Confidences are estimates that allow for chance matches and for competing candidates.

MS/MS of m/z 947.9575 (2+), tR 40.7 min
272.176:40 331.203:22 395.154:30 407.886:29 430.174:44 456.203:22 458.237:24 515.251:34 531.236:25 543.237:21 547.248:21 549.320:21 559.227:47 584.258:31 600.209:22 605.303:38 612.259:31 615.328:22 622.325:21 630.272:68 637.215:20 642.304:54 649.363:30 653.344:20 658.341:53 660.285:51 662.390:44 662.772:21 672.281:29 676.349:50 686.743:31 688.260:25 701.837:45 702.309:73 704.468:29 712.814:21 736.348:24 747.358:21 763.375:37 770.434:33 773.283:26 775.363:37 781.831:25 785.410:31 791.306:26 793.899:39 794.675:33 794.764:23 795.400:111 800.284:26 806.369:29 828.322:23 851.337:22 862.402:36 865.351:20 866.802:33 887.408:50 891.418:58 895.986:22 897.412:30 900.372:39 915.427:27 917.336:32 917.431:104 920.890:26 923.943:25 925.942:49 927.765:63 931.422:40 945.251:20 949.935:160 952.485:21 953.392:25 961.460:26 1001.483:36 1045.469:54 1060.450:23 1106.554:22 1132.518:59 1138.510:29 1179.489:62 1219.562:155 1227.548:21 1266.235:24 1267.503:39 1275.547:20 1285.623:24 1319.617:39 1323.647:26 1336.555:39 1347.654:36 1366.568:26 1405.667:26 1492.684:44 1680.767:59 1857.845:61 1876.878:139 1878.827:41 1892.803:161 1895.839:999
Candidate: TLSTSSVSSQGSISEGDPR
Reliability: 0.90
Could also be: none close
Chemical formula: C75H127N23O34 | Calculated mass: 1893.8916 Da | Mass error: +4.7 ppm | Intensity explained: 15% | Bonds covered: 9 of 18 | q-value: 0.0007 | From protein: E3 ubiquitin-protein ligase SH3RF2 (SH3RF2, Q8TEC5) | Peptide ends: one end was not made by the enzyme | Order taken from the database: S3-T4, S6-V7, S9-Q10, G11-I13, S14-D17, P18-R19
Interpreted peaks: y12 1219.562; y9 917.431; y17 1680.767; y11 1132.518; b7-H2O 658.341; y6 660.285; b7 676.349; y15 1492.684; y2 272.176; b8 763.375; y18^2 897.412; y14 1405.667; b10-NH3 961.460

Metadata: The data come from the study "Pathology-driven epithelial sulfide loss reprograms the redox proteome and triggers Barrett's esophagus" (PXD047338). The sample was obtained from Homo sapiens. The study examines protein persulfidation and total proteome changes in esophageal epithelium across healthy squamous, reflux-exposed (GERD) and metaplastic (Barrett's esophagus) tissue from patients. Experimental models altering hydrogen sulfide levels are also used. The sample: material: esophageal biopsy. The digesting enzyme was trypsin. Measured on timsTOF Pro 2.